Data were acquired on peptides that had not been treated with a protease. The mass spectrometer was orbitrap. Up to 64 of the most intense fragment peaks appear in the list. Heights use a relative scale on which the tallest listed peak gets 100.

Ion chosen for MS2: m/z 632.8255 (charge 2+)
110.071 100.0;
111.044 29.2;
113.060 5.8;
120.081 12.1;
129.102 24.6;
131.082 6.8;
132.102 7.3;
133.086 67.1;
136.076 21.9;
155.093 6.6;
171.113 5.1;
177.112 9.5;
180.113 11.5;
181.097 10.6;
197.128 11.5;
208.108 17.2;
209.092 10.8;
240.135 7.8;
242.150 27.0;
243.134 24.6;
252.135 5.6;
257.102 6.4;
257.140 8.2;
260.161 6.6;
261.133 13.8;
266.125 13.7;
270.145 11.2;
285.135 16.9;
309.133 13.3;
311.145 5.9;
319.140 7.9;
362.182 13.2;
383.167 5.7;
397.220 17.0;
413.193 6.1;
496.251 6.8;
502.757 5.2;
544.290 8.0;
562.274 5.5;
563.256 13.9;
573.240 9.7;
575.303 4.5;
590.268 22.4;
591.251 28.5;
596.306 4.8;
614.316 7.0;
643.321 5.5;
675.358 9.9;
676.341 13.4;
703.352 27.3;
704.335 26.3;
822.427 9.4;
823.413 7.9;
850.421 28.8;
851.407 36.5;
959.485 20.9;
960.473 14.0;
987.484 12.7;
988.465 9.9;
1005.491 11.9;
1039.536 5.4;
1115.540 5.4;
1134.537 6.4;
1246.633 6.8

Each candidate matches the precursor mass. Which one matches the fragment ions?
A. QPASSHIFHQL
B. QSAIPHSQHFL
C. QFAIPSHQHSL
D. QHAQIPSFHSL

Answer A: QPASSHIFHQL.

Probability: 99%
Peak identities: 110.071: H immonium | 120.081: F immonium | 132.102: y1 | 208.108: b2-H2O | 209.092: b2-NH3 | 242.150: y2-H2O | 243.134: y2-NH3 | 257.140: internal-FH-CO | 260.161: y2 | 266.125: internal-HQ | 285.135: internal-FH | 383.167: internal-ASSH | 397.220: y3 | 413.193: internal-FHQ | 544.290: y4 | 590.268: b6-H2O | 591.251: b6-NH3 | 703.352: b7-H2O | 704.335: b7-NH3 | 850.421: b8-H2O | 851.407: b8-NH3 | 987.484: b9-H2O | 988.465: b9-NH3 | 1005.491: b9 | 1039.536: y9 | 1115.540: b10-H2O